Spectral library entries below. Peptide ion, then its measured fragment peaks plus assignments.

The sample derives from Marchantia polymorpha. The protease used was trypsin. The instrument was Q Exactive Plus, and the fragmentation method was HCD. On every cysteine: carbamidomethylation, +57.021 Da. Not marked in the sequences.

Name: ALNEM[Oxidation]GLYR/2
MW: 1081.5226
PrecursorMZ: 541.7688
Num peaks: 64
101.071 10
102.055 8 E immonium
104.053 8 M immonium
120.081 24
129.102 20
130.086 7
136.075 27 Y immonium
147.112 17
155.081 10
157.133 100 a2
158.092 6 y1-NH3
173.092 7
175.118 40 y1
185.055 7
185.091 11
185.128 32 b2
187.143 7
195.076 6
201.123 10
213.086 7
216.097 8
226.081 7
228.134 9
235.144 11
244.092 8
249.089 21
249.159 6
255.060 6
259.075 11
263.139 6
277.085 17
299.169 9 b3
322.186 18
328.114 7
338.182 17 y2
368.144 7
392.110 21
450.245 26
473.225 13
501.244 8
508.287 35 y4
509.751 27
533.237 7
561.276 11
578.303 34
591.324 13 y5-CH4SO
655.322 24 y5
674.362 8
675.351 8
691.387 32
720.368 17 y6-CH4SO
750.412 6
784.364 21 y6
794.347 11
806.412 51
817.380 8
821.445 10
834.408 45 y7-CH4SO
881.387 8 y7-NH3
898.406 52 y7
909.369 7
935.458 13
945.440 30
1022.452 6
Estimated confidence: very high

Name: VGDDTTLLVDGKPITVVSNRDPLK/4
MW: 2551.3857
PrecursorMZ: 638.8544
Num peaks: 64
129.102 76 a2
130.065 32
130.086 21 y1-NH3
132.080 16
147.112 45 y1
157.097 46 b2
159.091 91
183.149 17
186.123 25
198.087 16
201.086 16
211.143 14
215.139 15
216.096 23
260.138 24
270.123 39
271.102 16
272.126 14 b3
283.139 14
288.134 38
301.150 15 int DGK
311.170 31
329.181 33
333.212 17
357.248 84 y3
369.189 25 int RDP
384.185 14
389.132 18 int GDDT
415.143 14
472.166 15
474.760 87
533.293 31
577.309 15
585.246 18
603.260 13
629.840 44
630.327 35
632.359 19
633.363 23
669.886 41 y12^2
689.406 14
690.391 20
761.404 32
762.436 65 y14^2
818.442 28 y23^3
819.959 70 y15^2
829.452 19 y7
851.460 29 precursor^3
869.496 88 y16^2
873.435 17
889.456 30
890.461 64
926.036 81 y17^2
928.521 18 y8
948.511 100
963.516 28
982.566 50 y18^2
988.532 36
989.531 100
1033.099 16 y19^2
1049.051 23
1090.578 49
1128.625 13 y10
1338.772 43 y12
Estimated confidence: very high

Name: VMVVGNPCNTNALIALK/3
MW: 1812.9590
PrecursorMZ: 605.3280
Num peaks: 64
115.086 24
120.081 15
129.102 16 y1-H2O
130.086 10 y1-NH3
133.043 7 C(cam) immonium
136.076 8
143.118 10
147.112 26 y1
155.117 59
157.133 6
169.133 37
171.113 8
171.149 18 int VV-CO
175.119 14
185.164 12
197.128 43
199.143 15 int VV
200.138 13
203.121 100 a2
213.158 10
215.138 29
228.133 17
230.095 13 int PC-CO
231.115 88 b2
243.133 18
258.090 13 int PC
260.196 19 y2
271.139 11 int VGN
298.212 7 int ALI
310.212 11
316.149 9
327.201 37
330.184 35 b3
331.232 34 y3
349.188 10
370.207 13 int VVGN
372.133 13 int NPC
375.201 10
408.218 9
444.316 18 y4
484.791 63
546.286 8
557.400 12 y5
583.288 10 b6-NH3
598.825 12 y11-H2O^2
599.318 35 precursor-H2O^3
607.830 54 y11^2
628.435 13 y6
659.369 26
738.360 7
742.479 20 y7
772.453 54
781.456 16
786.384 11
786.887 25
815.424 36
843.526 15 y8
871.523 11
940.541 7 y9-NH3
957.569 33 y9
968.577 44
1117.611 9
1197.624 9 y11-NH3
1214.656 11 y11
Estimated confidence: very high